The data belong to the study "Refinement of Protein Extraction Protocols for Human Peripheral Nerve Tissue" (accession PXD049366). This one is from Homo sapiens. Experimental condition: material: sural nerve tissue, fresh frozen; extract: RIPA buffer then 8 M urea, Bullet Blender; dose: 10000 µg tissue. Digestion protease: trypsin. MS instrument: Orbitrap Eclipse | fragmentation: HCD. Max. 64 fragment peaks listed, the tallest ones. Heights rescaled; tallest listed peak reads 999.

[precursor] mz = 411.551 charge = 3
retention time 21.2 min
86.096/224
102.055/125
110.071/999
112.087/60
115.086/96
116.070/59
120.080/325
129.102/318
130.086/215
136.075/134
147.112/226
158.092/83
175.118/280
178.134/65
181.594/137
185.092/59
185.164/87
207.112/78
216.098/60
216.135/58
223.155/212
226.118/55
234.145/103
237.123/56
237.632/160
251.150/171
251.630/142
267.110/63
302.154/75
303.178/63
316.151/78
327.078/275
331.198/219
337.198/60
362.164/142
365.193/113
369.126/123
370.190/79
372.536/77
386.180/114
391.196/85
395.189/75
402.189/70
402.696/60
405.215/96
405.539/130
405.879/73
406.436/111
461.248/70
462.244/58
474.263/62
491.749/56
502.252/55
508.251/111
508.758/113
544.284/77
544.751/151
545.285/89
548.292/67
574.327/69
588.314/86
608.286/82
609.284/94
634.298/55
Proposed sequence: HLGGHEGTIPSK, confident
Molecular formula: C53H85N17O17
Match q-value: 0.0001
Peak identities: y1 = 147.112, y2 = 234.145, y3 = 331.198, y10^2+ = 491.749, y11^2+ = 548.292, b2 = 251.150, b4 = 365.193, b5 = 502.252, b5^2+ = 251.630, b6^2+ = 316.151, b8^2+ = 395.189, y1-H2O = 129.102, y1-NH3 = 130.086, y2-H2O = 216.135, b8-H2O^2+ = 386.180, a2 = 223.155, a4 = 337.198, parent-NH3^3+ = 405.879, Imm-L/I = 86.096, Imm-E = 102.055, Imm-H = 110.071